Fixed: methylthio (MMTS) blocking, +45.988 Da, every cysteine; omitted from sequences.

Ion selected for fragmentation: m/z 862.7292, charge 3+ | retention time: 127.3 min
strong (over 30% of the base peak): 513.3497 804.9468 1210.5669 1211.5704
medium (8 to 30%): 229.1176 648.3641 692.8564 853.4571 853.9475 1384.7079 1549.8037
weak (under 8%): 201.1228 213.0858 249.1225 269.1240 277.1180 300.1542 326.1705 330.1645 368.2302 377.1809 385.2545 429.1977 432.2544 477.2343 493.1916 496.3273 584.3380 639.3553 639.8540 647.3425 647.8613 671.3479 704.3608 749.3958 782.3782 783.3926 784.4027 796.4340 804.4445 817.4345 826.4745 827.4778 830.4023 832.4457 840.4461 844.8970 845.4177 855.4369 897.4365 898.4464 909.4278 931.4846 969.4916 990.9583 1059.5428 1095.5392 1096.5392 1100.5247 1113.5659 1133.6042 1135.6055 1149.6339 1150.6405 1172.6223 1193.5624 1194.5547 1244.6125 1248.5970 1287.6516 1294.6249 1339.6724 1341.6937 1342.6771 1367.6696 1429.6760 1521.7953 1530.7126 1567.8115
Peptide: FETDLYESATSELMANHSVQTGR (prob. 90%)
Formula: C109H168N30O41S
Calculated monoisotopic mass: 2585.1704 Da
Intensity explained: 9%
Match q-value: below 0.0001
Measured neutral mass: 2585.166 Da
Residues whose order the peaks leave open: F1-E2, T3-D4, S8-A9, E12-L13, S18-R23
Marked peaks: 249.12 is a2; 277.12 is b2; 493.19 is b4; 647.34 is y6; 784.40 is y7; 844.90 is y16 2+; 898.45 is y8; 909.43 is y17 2+; 969.49 is y9; 990.96 is y18 2+; 1100.52 is y10; 1342.68 is y12; 1429.68 is y13; 1530.71 is y14

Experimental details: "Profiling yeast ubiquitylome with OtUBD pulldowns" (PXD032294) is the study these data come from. Taxonomy: Saccharomyces cerevisiae. Proteolytic enzyme: trypsin. These spectra were measured on Q Exactive.